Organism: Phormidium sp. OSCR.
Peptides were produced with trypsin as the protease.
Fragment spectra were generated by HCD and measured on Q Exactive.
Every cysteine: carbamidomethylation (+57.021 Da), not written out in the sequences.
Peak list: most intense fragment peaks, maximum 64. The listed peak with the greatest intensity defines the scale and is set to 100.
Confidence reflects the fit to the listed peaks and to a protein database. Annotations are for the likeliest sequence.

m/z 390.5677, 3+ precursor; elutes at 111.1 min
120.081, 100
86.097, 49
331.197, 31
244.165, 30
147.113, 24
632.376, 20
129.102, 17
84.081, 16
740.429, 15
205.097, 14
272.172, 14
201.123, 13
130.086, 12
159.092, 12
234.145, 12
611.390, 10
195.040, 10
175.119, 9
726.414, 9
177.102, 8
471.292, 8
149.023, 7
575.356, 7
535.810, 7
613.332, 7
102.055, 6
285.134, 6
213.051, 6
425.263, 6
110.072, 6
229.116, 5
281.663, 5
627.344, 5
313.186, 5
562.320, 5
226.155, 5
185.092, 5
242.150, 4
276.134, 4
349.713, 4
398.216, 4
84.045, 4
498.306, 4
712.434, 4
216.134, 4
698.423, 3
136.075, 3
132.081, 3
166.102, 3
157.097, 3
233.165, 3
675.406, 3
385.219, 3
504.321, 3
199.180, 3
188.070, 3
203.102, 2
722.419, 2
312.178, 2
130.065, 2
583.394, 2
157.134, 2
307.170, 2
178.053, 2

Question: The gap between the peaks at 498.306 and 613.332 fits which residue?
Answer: Peak-to-peak difference 115.026; matches aspartate (D), residue mass 115.027.

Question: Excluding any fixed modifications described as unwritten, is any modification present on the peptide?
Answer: Negative.

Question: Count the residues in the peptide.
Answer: It contains 10 residues.

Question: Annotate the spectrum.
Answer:
imm. E-H2O: 84.05
imm. K-NH3: 84.08
imm. L/I: 86.10
imm. E: 102.06
y1-H2O: 129.10
y1-NH3: 130.09
y1: 147.11
y3-H2O++: 157.10
y3++: 166.10
a2: 201.12
y2-H2O: 216.13
b2: 229.12
y2: 234.15
b5++: 307.17
y3-H2O: 313.19
y3: 331.20
int(LRD): 385.22
y8++: 471.29
b4: 498.31
y9++: 535.81
b5: 613.33
a6: 698.42
b6: 726.41

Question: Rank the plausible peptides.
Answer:
* VELRDIIPSK | 0.99

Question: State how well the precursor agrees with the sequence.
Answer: The m/z calculates to 390.5678, so the error is -0.3 ppm.

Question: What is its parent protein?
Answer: SPFH domain, Band 7 family protein (Osc7112_3497, K9VK37, Phormidium nigroviride), residues 159 to 168.

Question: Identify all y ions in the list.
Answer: y1, y2, y3, y8 and y9.

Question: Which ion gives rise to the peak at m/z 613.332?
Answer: That peak, m/z 613.332, is b5: the first 5 residues (VELRD), charge 1+.